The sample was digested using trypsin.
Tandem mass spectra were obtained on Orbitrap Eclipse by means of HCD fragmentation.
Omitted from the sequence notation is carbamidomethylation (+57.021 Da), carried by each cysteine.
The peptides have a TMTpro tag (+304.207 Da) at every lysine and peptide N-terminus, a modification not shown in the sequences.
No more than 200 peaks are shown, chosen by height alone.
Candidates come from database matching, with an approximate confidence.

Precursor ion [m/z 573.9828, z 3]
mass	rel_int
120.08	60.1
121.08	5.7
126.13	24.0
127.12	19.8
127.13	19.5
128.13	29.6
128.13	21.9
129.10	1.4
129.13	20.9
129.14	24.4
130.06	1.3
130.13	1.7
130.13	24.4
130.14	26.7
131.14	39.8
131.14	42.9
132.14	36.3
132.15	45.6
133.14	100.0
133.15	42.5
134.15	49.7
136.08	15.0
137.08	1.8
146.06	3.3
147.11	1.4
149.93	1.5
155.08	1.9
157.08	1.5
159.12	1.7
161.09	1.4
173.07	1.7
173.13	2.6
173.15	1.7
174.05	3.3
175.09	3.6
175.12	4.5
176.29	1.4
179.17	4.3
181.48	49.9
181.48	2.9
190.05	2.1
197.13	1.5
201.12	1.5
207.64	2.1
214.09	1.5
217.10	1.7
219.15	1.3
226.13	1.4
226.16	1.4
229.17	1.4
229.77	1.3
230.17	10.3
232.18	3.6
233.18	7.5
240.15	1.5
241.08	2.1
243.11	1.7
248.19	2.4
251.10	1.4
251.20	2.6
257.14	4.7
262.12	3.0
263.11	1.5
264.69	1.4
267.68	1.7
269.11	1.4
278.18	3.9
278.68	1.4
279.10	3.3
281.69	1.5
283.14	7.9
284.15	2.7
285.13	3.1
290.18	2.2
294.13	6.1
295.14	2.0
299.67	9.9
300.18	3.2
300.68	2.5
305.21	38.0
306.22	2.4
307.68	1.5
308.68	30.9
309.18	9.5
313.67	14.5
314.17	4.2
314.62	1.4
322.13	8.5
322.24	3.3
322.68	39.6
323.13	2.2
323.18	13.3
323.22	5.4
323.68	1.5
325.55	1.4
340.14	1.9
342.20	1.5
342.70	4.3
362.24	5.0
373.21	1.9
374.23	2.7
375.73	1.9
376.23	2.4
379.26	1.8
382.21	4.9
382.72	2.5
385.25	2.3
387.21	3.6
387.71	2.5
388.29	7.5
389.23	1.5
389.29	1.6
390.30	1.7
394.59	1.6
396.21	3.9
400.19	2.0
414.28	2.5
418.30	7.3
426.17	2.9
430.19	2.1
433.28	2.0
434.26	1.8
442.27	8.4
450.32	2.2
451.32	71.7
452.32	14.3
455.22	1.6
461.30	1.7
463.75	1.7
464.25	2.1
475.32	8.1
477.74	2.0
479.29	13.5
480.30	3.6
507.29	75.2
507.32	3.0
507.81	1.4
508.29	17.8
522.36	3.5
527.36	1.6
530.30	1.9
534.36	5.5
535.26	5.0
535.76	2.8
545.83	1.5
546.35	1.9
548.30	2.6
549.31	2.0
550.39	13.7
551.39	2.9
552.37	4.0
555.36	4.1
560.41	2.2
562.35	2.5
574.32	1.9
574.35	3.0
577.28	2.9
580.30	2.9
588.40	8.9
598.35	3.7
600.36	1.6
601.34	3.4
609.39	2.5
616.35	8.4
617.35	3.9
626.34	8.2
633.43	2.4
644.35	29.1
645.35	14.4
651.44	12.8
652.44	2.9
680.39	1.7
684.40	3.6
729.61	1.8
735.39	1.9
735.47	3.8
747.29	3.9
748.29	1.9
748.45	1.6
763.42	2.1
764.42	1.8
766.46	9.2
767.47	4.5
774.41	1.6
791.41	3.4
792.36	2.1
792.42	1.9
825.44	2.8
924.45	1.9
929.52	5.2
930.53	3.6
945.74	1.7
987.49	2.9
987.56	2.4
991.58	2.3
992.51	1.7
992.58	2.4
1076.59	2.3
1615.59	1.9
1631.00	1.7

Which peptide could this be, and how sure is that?
W[Oxidation]HFYDTVK
Confidence: probable

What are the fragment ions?
imm F 120.08
imm F isotope 121.08
tag reporter 126.13
tag reporter 127.12
tag reporter 127.13
tag reporter 128.13
tag reporter 128.13
tag reporter 129.13
tag reporter 129.14
tag reporter 130.13
tag reporter 130.13
tag reporter 130.14
tag reporter 131.14
tag reporter 131.14
tag reporter 132.14
tag reporter 132.15
tag reporter 133.14
tag reporter 133.15
tag reporter 134.15
imm Y 136.08
imm Y isotope 137.08
int. TV-CO 173.13
int. TV 201.12
y1++ 226.16
int. YD-CO 251.10
int. HF-CO 257.14
int. YD 279.10
int. HF 285.13
tag ion 305.21
tag ion isotope 306.22
b2-H2O++ 313.67
b2-H2O++ isotope 314.17
b2++ 322.68
b2++ isotope 323.18
b2++ 2nd isotope 323.68
b3-H2O++ 387.21
b3-H2O++ isotope 387.71
b3++ 396.21
int. FYD 426.17
y1 451.32
y1 isotope 452.32
b4++ 477.74
a1 479.29
a1 isotope 480.30
b1 507.29
b1 isotope 508.29
b5++ 535.26
b5++ isotope 535.76
y2 550.39
y2 isotope 551.39
a2 616.35
a2 isotope 617.35
b2-H2O 626.34
y3-H2O 633.43
b2 644.35
b2 isotope 645.35
y3 651.44
y3 isotope 652.44
y4-H2O 748.45
a3 763.42
a3 isotope 764.42
y4 766.46
y4 isotope 767.47
b3 791.41
b3 isotope 792.42
y5 929.52
y5 isotope 930.53
y6 1076.59